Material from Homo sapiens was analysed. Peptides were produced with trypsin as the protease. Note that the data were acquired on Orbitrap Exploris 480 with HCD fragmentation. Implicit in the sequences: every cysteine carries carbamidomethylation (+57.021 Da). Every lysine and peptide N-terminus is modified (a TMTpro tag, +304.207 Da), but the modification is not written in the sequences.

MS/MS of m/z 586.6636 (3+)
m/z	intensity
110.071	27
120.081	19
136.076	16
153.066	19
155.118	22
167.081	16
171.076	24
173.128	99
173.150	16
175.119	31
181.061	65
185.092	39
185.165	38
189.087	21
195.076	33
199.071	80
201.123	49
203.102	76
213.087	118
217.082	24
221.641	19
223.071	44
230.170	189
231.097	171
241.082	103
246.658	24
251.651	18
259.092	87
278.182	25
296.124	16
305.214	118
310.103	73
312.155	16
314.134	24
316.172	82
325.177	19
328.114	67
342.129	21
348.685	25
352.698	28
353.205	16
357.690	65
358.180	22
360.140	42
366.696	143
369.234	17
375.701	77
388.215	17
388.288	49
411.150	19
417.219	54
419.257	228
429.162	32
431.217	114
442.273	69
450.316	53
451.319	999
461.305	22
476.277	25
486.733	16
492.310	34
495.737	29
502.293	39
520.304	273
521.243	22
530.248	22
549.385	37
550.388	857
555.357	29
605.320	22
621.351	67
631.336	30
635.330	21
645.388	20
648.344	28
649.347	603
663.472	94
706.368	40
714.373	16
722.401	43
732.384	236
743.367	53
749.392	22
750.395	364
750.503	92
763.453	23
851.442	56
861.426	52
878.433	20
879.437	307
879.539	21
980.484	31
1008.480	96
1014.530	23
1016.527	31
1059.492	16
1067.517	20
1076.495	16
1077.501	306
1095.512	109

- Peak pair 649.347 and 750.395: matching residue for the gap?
  Observed 101.048, residue mass 101.048, matched to threonine (T).

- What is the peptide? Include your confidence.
  1. NTETEESLVK	almost certain

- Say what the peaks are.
  451.319 y1; 550.388 y2; 649.347 b3; 750.395 b4; 879.437 b5; 1077.501 b7-H2O; 520.304 b2; 732.384 b4-H2O; 419.257 b1; 231.097 int TE; 305.214 cleaved tag; 213.087 int TE-H2O; 1095.512 b7; 241.082 int EE-H2O; 173.128 int SL-CO; 1008.480 b6; 663.472 y3; 750.503 y4; 259.092 int EE; 199.071 int ES-H2O; 203.102 int TE-CO; 621.351 a3; 851.442 a5; 861.426 b5-H2O; 201.123 int SL; 722.401 a4; 360.140 int ETE; 502.293 b2-H2O; 492.310 a2; 980.484 a6; 631.336 b3-H2O; 217.082 int ES; 189.087 int ES-CO; 342.129 int ETE-H2O; 879.539 y5; 1067.517 a7

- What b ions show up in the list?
  b1, b2, b3, b4, b5, b6 and b7.

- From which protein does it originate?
  Guanylate kinase (GUK1, Q16774), residues 138 to 147.